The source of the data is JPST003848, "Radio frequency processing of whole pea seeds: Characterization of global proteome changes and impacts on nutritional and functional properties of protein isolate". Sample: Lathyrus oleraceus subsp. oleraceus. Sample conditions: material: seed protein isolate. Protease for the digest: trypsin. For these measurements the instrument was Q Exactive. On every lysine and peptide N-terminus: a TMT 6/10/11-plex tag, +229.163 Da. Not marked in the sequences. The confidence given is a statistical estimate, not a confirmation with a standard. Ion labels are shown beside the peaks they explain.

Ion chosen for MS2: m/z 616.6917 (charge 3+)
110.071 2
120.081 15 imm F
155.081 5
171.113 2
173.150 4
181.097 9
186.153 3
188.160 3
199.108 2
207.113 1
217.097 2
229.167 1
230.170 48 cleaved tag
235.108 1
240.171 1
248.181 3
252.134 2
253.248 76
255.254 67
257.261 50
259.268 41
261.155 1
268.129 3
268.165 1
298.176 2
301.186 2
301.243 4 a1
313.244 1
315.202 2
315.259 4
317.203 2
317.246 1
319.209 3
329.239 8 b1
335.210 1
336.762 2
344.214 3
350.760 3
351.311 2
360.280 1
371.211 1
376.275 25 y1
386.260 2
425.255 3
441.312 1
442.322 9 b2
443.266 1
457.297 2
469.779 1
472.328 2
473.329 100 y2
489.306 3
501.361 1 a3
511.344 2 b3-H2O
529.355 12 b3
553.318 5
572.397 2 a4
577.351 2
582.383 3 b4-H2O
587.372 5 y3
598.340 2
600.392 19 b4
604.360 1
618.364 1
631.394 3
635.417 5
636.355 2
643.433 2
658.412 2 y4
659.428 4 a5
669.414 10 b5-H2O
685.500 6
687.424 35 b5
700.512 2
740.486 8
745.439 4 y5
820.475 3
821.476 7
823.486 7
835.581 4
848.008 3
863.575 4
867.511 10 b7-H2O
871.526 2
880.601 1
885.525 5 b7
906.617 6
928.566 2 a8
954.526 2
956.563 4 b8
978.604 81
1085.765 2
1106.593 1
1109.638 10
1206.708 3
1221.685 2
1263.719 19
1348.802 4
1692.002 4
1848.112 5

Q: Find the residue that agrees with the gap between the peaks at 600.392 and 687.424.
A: Subtraction gives 87.032, which matches the residue mass of serine (S) (87.032).

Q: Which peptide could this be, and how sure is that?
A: {"VLSASPTAFSANPK": 0.99}
Probably mixed in: LKYDMPGIPK (3+), giving y4 643.433, b2 700.512, y5 740.486, b3 863.575, y6 871.526, b4 978.604, b5 1109.638, b7 1263.719